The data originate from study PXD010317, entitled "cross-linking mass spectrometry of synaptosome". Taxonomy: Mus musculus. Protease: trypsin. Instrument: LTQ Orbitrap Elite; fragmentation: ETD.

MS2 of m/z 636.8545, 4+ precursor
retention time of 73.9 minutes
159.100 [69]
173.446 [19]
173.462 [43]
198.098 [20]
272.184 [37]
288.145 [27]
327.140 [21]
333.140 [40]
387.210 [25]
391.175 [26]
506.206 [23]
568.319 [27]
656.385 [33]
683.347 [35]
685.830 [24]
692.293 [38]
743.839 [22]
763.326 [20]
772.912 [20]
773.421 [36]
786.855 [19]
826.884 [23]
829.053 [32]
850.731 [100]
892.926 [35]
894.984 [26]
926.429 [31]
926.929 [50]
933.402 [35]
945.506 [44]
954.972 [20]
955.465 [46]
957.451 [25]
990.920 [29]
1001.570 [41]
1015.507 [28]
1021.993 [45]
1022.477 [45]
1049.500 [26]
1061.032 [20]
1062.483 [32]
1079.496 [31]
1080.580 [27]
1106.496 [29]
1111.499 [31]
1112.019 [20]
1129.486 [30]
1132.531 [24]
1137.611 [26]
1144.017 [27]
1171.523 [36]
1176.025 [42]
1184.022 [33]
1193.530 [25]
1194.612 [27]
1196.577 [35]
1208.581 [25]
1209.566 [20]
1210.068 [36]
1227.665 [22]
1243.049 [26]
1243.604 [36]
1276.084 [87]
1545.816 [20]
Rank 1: ISSVPGTSRVEPGPRPPGTAVVDLR - 90%
Formula: C110H186N34O35 | Calculated monoisotopic mass: 2543.3820 Da | Precursor error: +2.7 ppm | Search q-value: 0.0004 | Taxon: Mus musculus | Observed mass: 2543.389 Da | Residues whose order the peaks leave open: I1-V10, E11-P12, G13-G18, A20-V22
Annotation:
* 159.100 = z1
* 272.184 = z2
* 387.210 = z3
* 656.385 = z6
* 772.912 = z15++
* 773.421 = z15++ isotope
* 894.984 = c18++
* 945.506 = c19++
* 1001.570 = c10
* 1137.611 = c23++
* 1227.665 = c12